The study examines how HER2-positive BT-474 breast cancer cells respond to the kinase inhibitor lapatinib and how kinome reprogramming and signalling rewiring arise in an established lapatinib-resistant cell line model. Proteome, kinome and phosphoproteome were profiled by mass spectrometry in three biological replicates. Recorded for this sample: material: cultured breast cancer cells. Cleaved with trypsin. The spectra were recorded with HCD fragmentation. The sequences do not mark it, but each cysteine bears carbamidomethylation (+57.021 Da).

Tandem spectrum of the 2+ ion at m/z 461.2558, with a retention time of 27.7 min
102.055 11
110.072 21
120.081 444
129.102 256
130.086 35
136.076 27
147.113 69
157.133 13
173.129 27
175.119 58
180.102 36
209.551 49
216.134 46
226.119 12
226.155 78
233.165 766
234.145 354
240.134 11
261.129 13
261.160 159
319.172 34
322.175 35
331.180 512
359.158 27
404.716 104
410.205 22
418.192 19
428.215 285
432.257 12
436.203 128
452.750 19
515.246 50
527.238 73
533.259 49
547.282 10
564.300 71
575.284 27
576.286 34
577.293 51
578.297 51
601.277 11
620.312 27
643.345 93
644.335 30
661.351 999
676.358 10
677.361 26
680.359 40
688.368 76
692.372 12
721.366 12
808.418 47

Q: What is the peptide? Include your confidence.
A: LFPKSDSK
Confidence: 99%

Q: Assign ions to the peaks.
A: imm. F 120.081, y(1)-H2O+ 129.102, y(1)-NH3+ 130.086, y(1)+ 147.113, y(2)-H2O+ 216.134, int(PK) 226.155, a(2)+ 233.165, y(2)+ 234.145, b(2)+ 261.160, y(6)-H2O++ 322.175, y(6)++ 331.180, y(7)++ 404.716, y(4)-H2O+ 418.192, int(PKSD) 428.215, y(4)+ 436.203, int(PKSDS) 515.246, y(5)+ 564.300, y(6)-H2O+ 643.345, y(6)+ 661.351, b(6)+ 688.368, y(7)+ 808.418